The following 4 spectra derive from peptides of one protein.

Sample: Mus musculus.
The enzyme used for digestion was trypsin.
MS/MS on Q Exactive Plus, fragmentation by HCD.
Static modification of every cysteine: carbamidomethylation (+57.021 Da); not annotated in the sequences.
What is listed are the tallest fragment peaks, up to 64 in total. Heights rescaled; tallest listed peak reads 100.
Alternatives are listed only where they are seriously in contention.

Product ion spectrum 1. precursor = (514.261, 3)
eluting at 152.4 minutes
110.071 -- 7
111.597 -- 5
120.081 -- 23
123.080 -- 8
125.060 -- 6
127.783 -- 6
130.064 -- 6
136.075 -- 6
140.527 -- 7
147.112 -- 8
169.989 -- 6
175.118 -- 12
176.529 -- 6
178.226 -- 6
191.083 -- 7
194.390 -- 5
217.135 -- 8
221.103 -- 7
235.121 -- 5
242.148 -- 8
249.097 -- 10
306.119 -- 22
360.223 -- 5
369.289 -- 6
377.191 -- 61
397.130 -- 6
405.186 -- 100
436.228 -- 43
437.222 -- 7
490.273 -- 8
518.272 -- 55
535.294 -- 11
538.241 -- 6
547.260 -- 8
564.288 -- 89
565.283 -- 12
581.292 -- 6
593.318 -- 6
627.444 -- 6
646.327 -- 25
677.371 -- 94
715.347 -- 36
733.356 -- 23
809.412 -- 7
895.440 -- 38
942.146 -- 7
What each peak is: y1+ (175.118), y3+ (436.228), y4+ (564.288), y5+ (677.371), y7+ (895.440), b2+ (249.097), b3+ (306.119), b4+ (405.186), b5+ (518.272), b6+ (646.327), b7+ (733.356), y4-NH3+ (547.260), b7-H2O+ (715.347), a2+ (221.103), a4+ (377.191), a5+ (490.273), int LQ (242.148), Imm-H (110.071), Imm-F (120.081)
Assignment: (-17.03)-QHGVLQSMLQNFR (prob. 99%)

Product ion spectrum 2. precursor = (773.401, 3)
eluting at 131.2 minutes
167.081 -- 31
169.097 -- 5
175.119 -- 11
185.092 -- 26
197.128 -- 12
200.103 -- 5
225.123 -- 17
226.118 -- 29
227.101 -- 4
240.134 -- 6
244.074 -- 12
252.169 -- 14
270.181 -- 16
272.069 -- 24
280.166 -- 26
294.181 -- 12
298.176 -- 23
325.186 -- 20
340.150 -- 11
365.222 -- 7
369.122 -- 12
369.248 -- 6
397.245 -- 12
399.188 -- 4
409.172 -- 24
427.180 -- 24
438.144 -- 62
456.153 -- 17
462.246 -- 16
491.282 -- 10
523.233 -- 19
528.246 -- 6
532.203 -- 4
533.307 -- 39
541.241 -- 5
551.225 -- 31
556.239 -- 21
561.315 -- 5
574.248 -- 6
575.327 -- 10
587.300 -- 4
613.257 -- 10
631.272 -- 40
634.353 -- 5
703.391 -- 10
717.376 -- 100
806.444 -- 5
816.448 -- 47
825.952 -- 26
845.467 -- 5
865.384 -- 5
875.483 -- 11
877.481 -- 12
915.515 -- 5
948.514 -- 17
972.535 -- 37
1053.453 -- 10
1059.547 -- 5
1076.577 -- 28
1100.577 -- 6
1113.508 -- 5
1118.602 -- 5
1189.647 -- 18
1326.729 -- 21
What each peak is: y2+ (294.181), y3+ (365.222), y5+ (533.307), y6+ (634.353), y8+ (806.444), y9+ (877.481), y10+ (948.514), y11+ (1076.577), y12+ (1189.647), y13+ (1326.729), y16++ (825.952), y17++ (875.483), b2+ (272.069), b3+ (369.122), b4+ (456.153), y11-NH3+ (1059.547), b4-H2O+ (438.144), b5-H2O+ (551.225), a2+ (244.074), int PAA (240.134), int PSI-H2O (280.166), int PSI (298.176), int VPQ (325.186), int PSIV (397.245), int PQVH (462.246), int PQVHI (575.327), int PQVHIQ (703.391)
Assignment: (-17.03)-QCPSIVPQVHIQAATATPAAFK (prob. 99%)

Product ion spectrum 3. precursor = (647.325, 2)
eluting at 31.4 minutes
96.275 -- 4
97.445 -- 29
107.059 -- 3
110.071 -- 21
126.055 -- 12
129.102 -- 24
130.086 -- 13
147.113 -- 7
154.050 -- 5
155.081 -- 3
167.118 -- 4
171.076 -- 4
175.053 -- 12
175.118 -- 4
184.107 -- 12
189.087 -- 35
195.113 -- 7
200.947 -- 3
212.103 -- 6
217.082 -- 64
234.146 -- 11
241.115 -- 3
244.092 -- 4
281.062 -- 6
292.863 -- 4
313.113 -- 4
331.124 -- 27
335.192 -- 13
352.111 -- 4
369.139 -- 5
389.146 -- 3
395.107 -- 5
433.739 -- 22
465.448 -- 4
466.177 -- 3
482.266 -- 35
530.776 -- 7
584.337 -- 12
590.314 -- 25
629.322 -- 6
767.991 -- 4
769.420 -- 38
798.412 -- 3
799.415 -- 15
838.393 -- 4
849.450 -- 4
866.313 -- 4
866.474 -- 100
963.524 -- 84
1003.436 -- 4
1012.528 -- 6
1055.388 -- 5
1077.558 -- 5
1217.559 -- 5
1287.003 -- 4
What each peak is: y1+ (147.113), y2+ (234.146), y3+ (335.192), y7+ (769.420), y8+ (866.474), y8++ (433.739), y9+ (963.524), y9++ (482.266), y10+ (1077.558), b2+ (217.082), b3+ (331.124), y1-H2O+ (129.102), y1-NH3+ (130.086), y8-NH3+ (849.450), y10-NH3++ (530.776), b3-H2O+ (313.113), a2+ (189.087), int PP-CO (167.118), int NP-CO (184.107), int PP (195.113), int NP (212.103), int EN (244.092), Imm-H (110.071)
Assignment: SENPPPSHLTSK (prob. 99%)

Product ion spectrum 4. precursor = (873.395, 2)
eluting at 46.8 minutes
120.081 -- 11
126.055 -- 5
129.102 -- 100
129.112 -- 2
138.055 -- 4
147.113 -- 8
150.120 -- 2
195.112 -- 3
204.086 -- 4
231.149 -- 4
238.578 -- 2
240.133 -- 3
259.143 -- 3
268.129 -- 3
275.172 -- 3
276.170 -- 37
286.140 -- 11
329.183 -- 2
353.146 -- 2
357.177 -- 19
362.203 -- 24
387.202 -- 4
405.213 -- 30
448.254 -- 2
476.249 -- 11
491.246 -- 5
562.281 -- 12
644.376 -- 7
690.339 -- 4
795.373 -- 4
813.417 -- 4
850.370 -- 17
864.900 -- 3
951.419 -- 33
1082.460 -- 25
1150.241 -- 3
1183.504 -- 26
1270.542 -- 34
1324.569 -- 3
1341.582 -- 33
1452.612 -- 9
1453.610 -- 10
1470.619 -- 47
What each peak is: y1+ (147.113), y3+ (275.172), y4+ (362.203), y5+ (491.246), y6+ (562.281), y7+ (690.339), y8+ (850.370), y9+ (951.419), y10+ (1082.460), y11+ (1183.504), y12+ (1270.542), y13+ (1341.582), y14+ (1470.619), b2+ (276.170), b3+ (405.213), b4+ (476.249), b7+ (795.373), y1-H2O+ (129.102), y14-H2O+ (1452.612), b2-NH3+ (259.143), b3-H2O+ (387.202), b13-H2O+ (1453.610), a4+ (448.254), int KEA (329.183), Imm-F (120.081)
Assignment: FKEASTMTCQAESGAK (prob. 99%)

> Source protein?
G protein-regulated inducer of neurite outgrowth 3 (Gprin3, Q8BWS5).

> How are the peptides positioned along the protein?
SENPPPSHLTSK (253-264), FKEASTMTCQAESGAK (286-301), QCPSIVPQVHIQAATATPAAFK (378-399), QHGVLQSMLQNFR (736-748).

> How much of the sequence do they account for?
Sequence coverage: 63/763 residues, 8%.